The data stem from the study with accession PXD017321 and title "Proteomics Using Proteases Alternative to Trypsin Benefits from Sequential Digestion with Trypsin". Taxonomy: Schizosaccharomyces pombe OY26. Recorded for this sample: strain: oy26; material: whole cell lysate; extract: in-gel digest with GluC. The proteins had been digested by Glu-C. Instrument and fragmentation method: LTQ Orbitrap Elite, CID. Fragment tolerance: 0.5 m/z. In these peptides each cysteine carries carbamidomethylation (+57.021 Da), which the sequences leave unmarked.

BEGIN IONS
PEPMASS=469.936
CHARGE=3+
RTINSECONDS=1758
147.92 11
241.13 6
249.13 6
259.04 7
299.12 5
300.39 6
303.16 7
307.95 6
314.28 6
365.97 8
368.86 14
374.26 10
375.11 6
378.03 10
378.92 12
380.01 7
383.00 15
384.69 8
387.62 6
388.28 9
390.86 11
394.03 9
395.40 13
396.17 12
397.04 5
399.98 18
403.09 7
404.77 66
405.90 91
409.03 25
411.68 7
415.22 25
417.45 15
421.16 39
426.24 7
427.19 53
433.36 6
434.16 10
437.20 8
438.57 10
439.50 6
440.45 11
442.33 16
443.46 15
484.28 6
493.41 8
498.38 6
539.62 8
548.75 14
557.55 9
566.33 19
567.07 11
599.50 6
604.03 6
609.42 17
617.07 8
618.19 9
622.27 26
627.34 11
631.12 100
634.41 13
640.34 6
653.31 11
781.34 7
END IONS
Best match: AARKTVKKTFEE
ID confidence: high, 99%
Calculated monoisotopic mass: 1406.7882 Da
Matched intensity: 32%
Cleavages seen: 7 of 11
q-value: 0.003
Organism: Schizosaccharomyces pombe
Order taken from the database: A1-R3, T5-V6, T9-F10
Assignments: 631.12 [b11^2]; 427.19 [b4]; 421.16 [b11^3]; 566.33 [b10^2]; 442.33 [b8^2]; 653.31 [y5]; 627.34 [b6]; 147.92 [y1]; 378.03 [b10^3 or b7^2]; 557.55 [b10-H2O^2]; 259.04 [y2-H2O]; 781.34 [y6]; 314.28 [b6^2]; 299.12 [b3]